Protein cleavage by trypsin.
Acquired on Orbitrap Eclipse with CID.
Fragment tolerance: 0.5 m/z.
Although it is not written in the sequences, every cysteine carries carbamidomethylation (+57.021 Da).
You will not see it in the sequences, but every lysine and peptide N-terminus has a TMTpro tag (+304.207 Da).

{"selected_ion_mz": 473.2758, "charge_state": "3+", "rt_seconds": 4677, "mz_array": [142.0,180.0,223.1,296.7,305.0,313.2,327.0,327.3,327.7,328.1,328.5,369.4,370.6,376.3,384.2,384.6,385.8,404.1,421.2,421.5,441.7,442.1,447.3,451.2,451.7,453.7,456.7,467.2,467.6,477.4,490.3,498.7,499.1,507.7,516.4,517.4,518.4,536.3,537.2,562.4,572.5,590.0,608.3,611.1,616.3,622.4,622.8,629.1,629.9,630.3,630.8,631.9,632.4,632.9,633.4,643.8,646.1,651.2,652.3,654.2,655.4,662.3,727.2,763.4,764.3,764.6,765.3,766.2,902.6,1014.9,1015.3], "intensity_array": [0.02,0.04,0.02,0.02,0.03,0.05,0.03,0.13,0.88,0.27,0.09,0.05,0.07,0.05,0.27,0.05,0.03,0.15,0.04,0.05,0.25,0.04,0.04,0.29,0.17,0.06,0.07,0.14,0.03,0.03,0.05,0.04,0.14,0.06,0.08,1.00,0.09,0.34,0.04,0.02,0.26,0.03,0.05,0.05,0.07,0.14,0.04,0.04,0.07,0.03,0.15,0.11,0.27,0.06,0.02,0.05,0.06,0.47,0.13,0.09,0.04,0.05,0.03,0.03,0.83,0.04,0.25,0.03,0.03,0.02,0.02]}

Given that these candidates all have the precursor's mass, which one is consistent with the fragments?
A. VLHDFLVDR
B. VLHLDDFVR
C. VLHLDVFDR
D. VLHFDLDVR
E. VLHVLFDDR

B fits best.

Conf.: secure
Fragment assignments: b2 (517.4), b3²⁺ (327.7), y6 (764.3), y5 (651.2), y4 (536.3), y7²⁺ (451.2), b4²⁺ (384.2), b7²⁺ (572.5), b5²⁺ (441.7), b1 or y3-NH3 (404.1), p-H2O³⁺ (467.2), b8²⁺ (622.4), y5 isotope (652.3), b2 isotope (518.4), b3 (654.2), y8²⁺ (507.7), y3 (421.2), b3 isotope (655.4), y4 isotope (537.2)